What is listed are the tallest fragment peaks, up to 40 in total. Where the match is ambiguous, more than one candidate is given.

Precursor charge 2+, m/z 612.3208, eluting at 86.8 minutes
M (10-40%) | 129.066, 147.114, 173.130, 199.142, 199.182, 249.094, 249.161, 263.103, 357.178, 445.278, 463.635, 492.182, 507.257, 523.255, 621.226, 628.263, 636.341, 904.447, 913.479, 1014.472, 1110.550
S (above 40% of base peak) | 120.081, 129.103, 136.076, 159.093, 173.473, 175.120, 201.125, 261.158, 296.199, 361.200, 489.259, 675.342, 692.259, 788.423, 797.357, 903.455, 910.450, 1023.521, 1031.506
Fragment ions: Imm-F = 120.081, y1-18 = 129.103, y1 = 147.114, a2 = 173.130, b2 = 201.125, y2 = 261.158, b3-18 = 296.199, y4 = 523.255, y5 = 636.341, y6 = 797.357, y7 = 910.450, y8 = 1023.521, y9 = 1110.550
Best hit: LSLLC[Carboxymethyl]IDFNK
Confidence in the match: secure
Monoisotopic mass: 1222.6268 Da
Error: +0.2 ppm
Share of listed intensity explained: 36%
Backbone bonds with an ion: 8 of 9
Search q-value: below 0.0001
Source protein: Thimet oligopeptidase (Thop1, Q8C1A5)

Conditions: The sample originates from Mus musculus. Recorded for this sample: material: CD4+ T cells. Protease for the digest: trypsin. Mass spectrometer used: Orbitrap Fusion.